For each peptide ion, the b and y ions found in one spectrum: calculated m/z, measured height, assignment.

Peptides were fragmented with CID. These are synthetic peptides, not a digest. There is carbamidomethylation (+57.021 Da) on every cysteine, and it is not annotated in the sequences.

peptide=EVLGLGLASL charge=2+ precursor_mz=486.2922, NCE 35
1. 219.1339 <18> (y2)
2. 229.1183 <9> (b2)
3. 290.1711 <30> (y3)
4. 342.2024 <8> (b3)
5. 399.2238 <7> (b4)
6. 403.2551 <3> (y4)
7. 460.2766 <100> (y5)
8. 512.3079 <91> (b5)
9. 569.3293 <24> (b6)
10. 573.3607 <6> (y6)
11. 630.3821 <16> (y7)
12. 682.4134 <41> (b7)
13. 743.4662 <6> (y8)
14. 753.4505 <30> (b8)
15. 840.4825 <29> (b9)
16. 842.5346 <2> (y9)

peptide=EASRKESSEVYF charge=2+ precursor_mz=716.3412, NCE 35
1. 329.1496 <21> (y2)
2. 394.6985 <2> (b7(2+))
3. 428.2180 <2> (y3)
4. 438.2145 <4> (b8(2+))
5. 444.2201 <5> (b4)
6. 494.7347 <10> (y8(2+))
7. 502.7358 <9> (b9(2+))
8. 552.2700 <22> (b10(2+))
9. 557.2606 <6> (y4)
10. 572.3151 <11> (b5)
11. 616.3013 <28> (y10(2+))
12. 633.8017 <100> (b11(2+))
13. 644.2926 <4> (y5)
14. 651.8199 <22> (y11(2+))
15. 701.3577 <20> (b6)
16. 788.3897 <9> (b7)
17. 860.3672 <3> (y7)
18. 875.4218 <6> (b8)
19. 988.4622 <2> (y8)
20. 1004.4644 <19> (b9)
21. 1103.5327 <48> (b10)
22. 1144.5634 <1> (y9)
23. 1266.5961 <1> (b11)
24. 1302.6324 <1> (y11)

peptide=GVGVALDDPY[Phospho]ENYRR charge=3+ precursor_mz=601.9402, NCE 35
1. 214.1186 <2> (b3)
2. 313.1870 <6> (b4)
3. 384.2242 <4> (b5)
4. 497.3082 <4> (b6)
5. 539.2293 <13> (y7(2+))
6. 654.2562 <16> (y9(2+))
7. 710.7983 <30> (y10(2+))
8. 746.3168 <100> (y11(2+))
9. 795.8511 <6> (y12(2+))
10. 824.4149 <56> (b9)

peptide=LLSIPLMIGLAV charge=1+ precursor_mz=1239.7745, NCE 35
1. 427.2915 <4> (b4)
2. 472.3130 <1> (y5)
3. 524.3442 <13> (b5)
4. 603.3535 <1> (y6)
5. 637.4283 <27> (b6)
6. 716.4375 <9> (y7)
7. 768.4688 <6> (b7)
8. 813.4903 <45> (y8)
9. 881.5529 <6> (b8)
10. 926.5743 <7> (y9)
11. 938.5743 <14> (b9)
12. 1013.6064 <4> (y10)
13. 1051.6584 <20> (b10)
14. 1122.6956 <100> (b11)
15. 1126.6904 <7> (y11)

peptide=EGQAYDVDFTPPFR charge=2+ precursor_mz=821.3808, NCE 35
1. 315.1299 <2> (b3)
2. 386.1670 <2> (b4)
3. 419.2401 <2> (y3)
4. 516.2929 <100> (y4)
5. 549.2303 <3> (b5)
6. 617.3406 <21> (y5)
7. 628.8010 <1> (y10(2+))
8. 664.2573 <4> (b6)
9. 728.3488 <4> (y12(2+))
10. 756.8595 <1> (y13(2+))
11. 763.3257 <10> (b7)
12. 764.4090 <14> (y6)
13. 878.3527 <4> (b8)
14. 879.4359 <27> (y7)
15. 978.5043 <10> (y8)
16. 1025.4210 <9> (b9)
17. 1093.5312 <21> (y9)
18. 1126.4688 <37> (b10)
19. 1256.5946 <11> (y10)
20. 1327.6317 <6> (y11)
21. 1467.6427 <2> (b13)

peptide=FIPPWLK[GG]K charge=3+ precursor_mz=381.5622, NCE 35
1. 261.1598 <22> (b2)
2. 389.2507 <1> (y2)
3. 441.7634 <100> (y6(2+))
4. 502.3347 <2> (y3)

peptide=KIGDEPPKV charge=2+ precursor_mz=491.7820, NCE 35
1. 242.1863 <9> (b2)
2. 246.1812 <7> (y2)
3. 299.2078 <2> (b3)
4. 320.6687 <6> (b6(2+))
5. 343.2340 <11> (y3)
6. 369.1951 <9> (b7(2+))
7. 414.2347 <76> (b4)
8. 427.7346 <2> (y8(2+))
9. 433.2425 <33> (b8(2+))
10. 440.2867 <100> (y4)
11. 543.2773 <76> (b5)
12. 569.3293 <48> (y5)
13. 640.3301 <41> (b6)
14. 684.3563 <3> (y6)
15. 737.3828 <24> (b7)
16. 741.3777 <69> (y7)
17. 854.4618 <64> (y8)
18. 865.4778 <15> (b8)

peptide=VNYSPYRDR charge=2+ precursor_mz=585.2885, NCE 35
1. 175.1190 <21> (y1)
2. 214.1186 <16> (b2)
3. 290.1459 <4> (y2)
4. 353.6852 <8> (y5(2+))
5. 377.1819 <8> (b3)
6. 397.2012 <10> (y6(2+))
7. 446.2470 <4> (y3)
8. 464.2140 <5> (b4)
9. 478.7329 <23> (y7(2+))
10. 498.2327 <1> (b8(2+))
11. 535.7543 <18> (y8(2+))
12. 561.2667 <3> (b5)
13. 706.3631 <8> (y5)
14. 724.3301 <1> (b6)
15. 793.3951 <7> (y6)
16. 880.4312 <7> (b7)
17. 956.4584 <3> (y7)
18. 995.4581 <100> (b8)